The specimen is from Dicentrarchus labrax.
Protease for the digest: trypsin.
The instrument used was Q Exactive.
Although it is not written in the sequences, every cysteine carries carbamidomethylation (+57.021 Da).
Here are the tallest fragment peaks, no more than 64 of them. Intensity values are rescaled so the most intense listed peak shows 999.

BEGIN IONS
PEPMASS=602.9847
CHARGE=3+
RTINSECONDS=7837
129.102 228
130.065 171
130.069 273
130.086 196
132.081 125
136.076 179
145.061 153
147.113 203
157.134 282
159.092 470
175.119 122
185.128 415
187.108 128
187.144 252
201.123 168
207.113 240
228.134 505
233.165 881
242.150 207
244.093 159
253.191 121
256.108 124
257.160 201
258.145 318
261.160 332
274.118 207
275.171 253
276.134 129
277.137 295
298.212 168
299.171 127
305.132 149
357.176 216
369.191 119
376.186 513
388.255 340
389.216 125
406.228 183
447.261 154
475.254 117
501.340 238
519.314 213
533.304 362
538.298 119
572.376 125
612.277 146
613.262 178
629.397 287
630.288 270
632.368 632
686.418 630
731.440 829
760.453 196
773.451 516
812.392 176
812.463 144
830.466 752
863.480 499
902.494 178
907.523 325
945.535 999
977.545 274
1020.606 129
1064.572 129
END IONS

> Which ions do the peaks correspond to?
y1 at 147.113 | y2 at 275.171 | y3 at 388.255 | y4 at 501.340 | y5 at 572.376 | y6 at 629.397 | y7 at 686.418 | y8 at 773.451 | y9 at 830.466 | y10 at 977.545 | y11 at 1064.572 | b2 at 274.118 | b5 at 630.288 | y1-H2O at 129.102 | y1-NH3 at 130.086 | y2-H2O at 257.160 | y2-NH3 at 258.145 | y9-H2O at 812.463 | b2-H2O at 256.108 | b3-H2O at 369.191 | b5-H2O at 612.277 | b5-NH3 at 613.262 | b7-H2O at 812.392 | internal GAL at 242.150 | internal ALL at 298.212 | internal GGAL at 299.171 | internal IEN at 357.176 | W immonium at 159.092

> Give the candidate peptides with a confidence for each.
WSIENISFGSGGALLQK
P(correct): 99%
Close rivals: none close
Likely also present: FLDVVVSALSR (2+, m/z 603.35): y1 at 175.119 | b2 at 261.160 | b3 at 376.186 | b4 at 475.254 | y5 at 533.304 | y6 at 632.368 | y7 at 731.440 | y9 at 945.535